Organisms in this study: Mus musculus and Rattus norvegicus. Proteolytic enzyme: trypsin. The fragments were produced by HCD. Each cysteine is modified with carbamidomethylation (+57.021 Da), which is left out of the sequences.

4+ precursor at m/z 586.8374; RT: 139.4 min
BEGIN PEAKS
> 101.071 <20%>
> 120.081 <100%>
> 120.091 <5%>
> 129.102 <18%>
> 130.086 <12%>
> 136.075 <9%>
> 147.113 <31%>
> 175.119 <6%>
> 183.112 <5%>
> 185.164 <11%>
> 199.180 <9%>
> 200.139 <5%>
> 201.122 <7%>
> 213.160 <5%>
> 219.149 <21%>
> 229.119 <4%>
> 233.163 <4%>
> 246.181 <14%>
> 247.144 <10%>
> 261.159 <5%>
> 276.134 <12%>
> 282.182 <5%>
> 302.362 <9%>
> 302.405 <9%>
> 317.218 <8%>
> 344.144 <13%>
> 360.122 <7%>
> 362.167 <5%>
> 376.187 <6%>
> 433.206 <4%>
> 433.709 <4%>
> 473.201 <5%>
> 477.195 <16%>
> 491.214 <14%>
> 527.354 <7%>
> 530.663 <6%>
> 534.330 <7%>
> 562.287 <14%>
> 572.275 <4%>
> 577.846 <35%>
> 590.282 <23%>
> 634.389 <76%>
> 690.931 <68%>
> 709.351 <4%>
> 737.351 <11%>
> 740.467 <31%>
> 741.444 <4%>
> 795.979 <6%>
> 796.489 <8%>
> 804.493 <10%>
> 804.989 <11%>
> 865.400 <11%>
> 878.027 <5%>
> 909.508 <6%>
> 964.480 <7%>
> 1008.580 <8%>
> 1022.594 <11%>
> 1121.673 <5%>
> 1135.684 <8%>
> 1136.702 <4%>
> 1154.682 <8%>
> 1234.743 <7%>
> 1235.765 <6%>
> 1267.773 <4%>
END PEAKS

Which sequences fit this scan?
FVDDLFQVILSTSRPVPLAVK - 0.99

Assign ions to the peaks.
[(101.071, "Q immonium"), (120.081, "F immonium"), (129.102, "y1-H2O"), (130.086, "y1-NH3"), (147.113, "y1"), (183.112, "int LS-H2O"), (185.164, "int VI-CO"), (201.122, "int LS"), (213.160, "int VI"), (219.149, "a2"), (229.119, "int DL"), (233.163, "int LF-CO"), (246.181, "y2"), (247.144, "b2"), (261.159, "int LF"), (276.134, "int FQ"), (282.182, "int PLA"), (317.218, "y3"), (344.144, "int DDL"), (362.167, "b3"), (376.187, "int DLF"), (477.195, "b4"), (491.214, "int DDLF"), (527.354, "y5"), (534.330, "y10^2+"), (562.287, "a5"), (572.275, "b5-H2O"), (577.846, "y11^2+"), (590.282, "b5"), (634.389, "y12^2+"), (690.931, "y13^2+"), (709.351, "a6"), (737.351, "b6"), (740.467, "y14^2+"), (795.979, "y15-NH3^2+"), (796.489, "y15-NH3^2+ isotope"), (804.493, "y15^2+"), (804.989, "y15^2+ isotope"), (865.400, "b7"), (878.027, "y16^2+"), (964.480, "b8"), (1154.682, "y11"), (1267.773, "y12")]

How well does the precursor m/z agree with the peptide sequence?
The theoretical value, m/z 586.8373, yields a relative error of +0.1 ppm.

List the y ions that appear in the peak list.
y1, y2, y3, y5, y10, y11, y12, y13, y14, y15 and y16.

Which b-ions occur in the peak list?
b2, b3, b4, b5, b6, b7 and b8.

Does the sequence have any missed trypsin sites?
None were missed.